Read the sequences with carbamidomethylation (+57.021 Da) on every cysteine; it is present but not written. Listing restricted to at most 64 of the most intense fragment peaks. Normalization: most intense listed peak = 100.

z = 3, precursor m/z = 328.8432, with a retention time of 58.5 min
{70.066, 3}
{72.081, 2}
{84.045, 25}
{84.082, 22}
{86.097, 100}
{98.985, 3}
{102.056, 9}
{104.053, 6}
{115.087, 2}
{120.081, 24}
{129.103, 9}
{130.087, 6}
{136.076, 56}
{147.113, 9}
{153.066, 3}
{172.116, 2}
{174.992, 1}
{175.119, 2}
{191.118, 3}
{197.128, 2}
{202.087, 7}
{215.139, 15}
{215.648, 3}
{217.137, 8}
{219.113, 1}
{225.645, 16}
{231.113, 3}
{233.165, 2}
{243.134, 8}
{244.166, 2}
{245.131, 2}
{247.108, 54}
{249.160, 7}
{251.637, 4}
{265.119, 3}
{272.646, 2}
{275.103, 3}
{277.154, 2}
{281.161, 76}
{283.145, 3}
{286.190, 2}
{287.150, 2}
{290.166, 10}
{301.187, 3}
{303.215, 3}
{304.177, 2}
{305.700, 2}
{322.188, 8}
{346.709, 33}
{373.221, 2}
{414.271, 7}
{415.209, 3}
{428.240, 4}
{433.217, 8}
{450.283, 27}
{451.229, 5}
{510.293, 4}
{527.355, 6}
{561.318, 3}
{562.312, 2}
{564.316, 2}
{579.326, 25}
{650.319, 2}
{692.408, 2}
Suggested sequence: EYLEFRK
Match confidence: 99%
Backbone bonds with an ion: 6 of 6 | Taxon: Mus musculus | Residues whose order the peaks leave open: none
Interpreted peaks: 147.11 y1+, 303.22 y2+, 450.28 y3+, 225.65 y3++, 579.33 y4+, 290.17 y4++, 692.41 y5+, 346.71 y5++, 428.24 y6++, 129.10 y1-H2O+, 130.09 y1-NH3+, 286.19 y2-NH3+, 561.32 y4-H2O+, 281.16 y4-H2O++, 275.10 b2-H2O+, 102.06 a1+, 265.12 a2+, 215.14 internal-LE-CO, 243.13 internal-LE, 249.16 internal-YL-CO, 277.15 internal-YL, 304.18 internal-FR, 415.21 internal-EFR-H2O, 433.22 internal-EFR, 84.05 E-H2O immonium, 84.08 K-NH3 immonium, 86.10 L/I immonium, 120.08 F immonium, 136.08 Y immonium

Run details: The sample derives from Mus musculus. Experimental condition: material: primary hepatocytes; genotype: liver-specific Cluh knockout. Peptides were generated by digestion with trypsin. MS/MS on Q Exactive, fragmentation by HCD.